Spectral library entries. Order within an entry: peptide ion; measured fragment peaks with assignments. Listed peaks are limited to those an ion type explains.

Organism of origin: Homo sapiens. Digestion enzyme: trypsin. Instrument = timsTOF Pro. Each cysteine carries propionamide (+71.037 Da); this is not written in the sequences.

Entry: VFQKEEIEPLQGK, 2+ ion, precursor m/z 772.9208
Masse 247.142 Int. 187 <b2>
Masse 340.189 Int. 162 <IEP internal>
Masse 375.201 Int. 235 <b3>
Masse 503.296 Int. 215 <b4>
Masse 525.302 Int. 237 <y5-NH3>
Masse 542.332 Int. 3274 <y5>
Masse 615.314 Int. 198 <b5-NH3>
Masse 632.344 Int. 908 <b5>
Masse 640.843 Int. 402 <y11-H2O^2>
Masse 641.349 Int. 558 <y11-NH3^2>
Masse 649.842 Int. 360 <y11^2>
Masse 650.349 Int. 410 <y11^2 13C>
Masse 650.850 Int. 423 <y11^2 13C2>
Masse 653.364 Int. 760 <y6-H2O>
Masse 671.378 Int. 870 <y6>
Masse 723.386 Int. 135 <y12^2>
Masse 761.382 Int. 356 <b6>
Masse 764.413 Int. 1020 <precursor-NH3^2>
Masse 784.458 Int. 748 <y7>
Masse 874.471 Int. 502 <b7>
Masse 913.499 Int. 1404 <y8>
Masse 1003.520 Int. 139 <b8>
Masse 1025.532 Int. 291 <y9-NH3>
Masse 1042.536 Int. 554 <y9>
Masse 1153.602 Int. 139 <y10-NH3>
Masse 1170.639 Int. 1382 <y10>
Masse 1213.669 Int. 156 <b10>
Masse 1298.701 Int. 229 <y11>
Masse 1544.834 Int. 10000 <precursor>
Confidence: 0.99